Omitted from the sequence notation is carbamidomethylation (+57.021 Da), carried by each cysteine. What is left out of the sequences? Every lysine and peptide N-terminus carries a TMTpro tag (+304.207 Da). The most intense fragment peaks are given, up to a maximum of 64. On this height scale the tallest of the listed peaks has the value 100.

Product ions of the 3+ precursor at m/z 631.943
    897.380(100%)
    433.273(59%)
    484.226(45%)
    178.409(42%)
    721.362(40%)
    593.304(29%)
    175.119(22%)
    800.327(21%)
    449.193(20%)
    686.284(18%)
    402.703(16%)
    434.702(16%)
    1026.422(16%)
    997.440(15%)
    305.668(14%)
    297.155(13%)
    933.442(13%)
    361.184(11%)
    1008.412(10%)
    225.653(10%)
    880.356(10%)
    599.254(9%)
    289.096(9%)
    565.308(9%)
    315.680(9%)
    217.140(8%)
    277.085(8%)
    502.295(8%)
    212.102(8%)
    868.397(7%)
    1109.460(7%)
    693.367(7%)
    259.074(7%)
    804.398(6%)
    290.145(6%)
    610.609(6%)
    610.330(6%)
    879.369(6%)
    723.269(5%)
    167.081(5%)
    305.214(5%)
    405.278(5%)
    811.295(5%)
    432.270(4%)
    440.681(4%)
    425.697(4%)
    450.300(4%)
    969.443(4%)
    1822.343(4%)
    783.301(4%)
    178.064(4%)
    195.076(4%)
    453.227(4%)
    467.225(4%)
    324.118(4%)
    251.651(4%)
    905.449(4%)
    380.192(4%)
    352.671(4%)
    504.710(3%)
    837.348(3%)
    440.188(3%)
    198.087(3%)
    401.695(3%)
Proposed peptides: {"QCQM[Oxidation]EPNSDGHDR": 0.99}
PTMs: oxidation on M4 | Elemental formula: C67[13C]7H117N23[15N]2O29S2 | Share of listed intensity explained: 70% | Backbone bonds with an ion: 11 of 12 | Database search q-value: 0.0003 | Observed mass: 1892.807 Da
What each peak is:
* 175.119 = y1
* 212.102 = int(PN)
* 259.074 = int(M[Oxidation]E-H2O)
* 277.085 = int(M[Oxidation]E)
* 289.096 = int(CQ)
* 290.145 = y2
* 305.214 = whole tag
* 405.278 = a1
* 433.273 = b1
* 440.188 = y8-H2O^2
* 440.681 = y8-NH3^2
* 449.193 = y8^2
* 484.226 = y4
* 504.710 = y9-H2O^2
* 565.308 = a2
* 593.304 = b2
* 599.254 = y5
* 610.609 = precursor-CH4SO^3
* 686.284 = y6
* 693.367 = a3
* 721.362 = b3
* 783.301 = y7-NH3
* 800.327 = y7
* 804.398 = b4-CH4SO
* 868.397 = b4
* 879.369 = y8-H2O
* 880.356 = y8-NH3
* 897.380 = y8
* 933.442 = b5-CH4SO
* 969.443 = a5
* 997.440 = b5
* 1008.412 = y9-H2O
* 1026.422 = y9
* 1109.460 = y10-CH4SO

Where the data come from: Derived from Homo sapiens. Sample conditions: strain: HCT116; material: cell lysate; extract: soluble fraction after 48-58 °C heat gradient; multiplexed treatments: water control, O-acetyl-ADP-ribose, ADP-ribose, nicotinamide, NAD, AMP (1 mM each). Enzymatic digestion was performed using trypsin. Instrument = Orbitrap Fusion Lumos; fragmentation = HCD.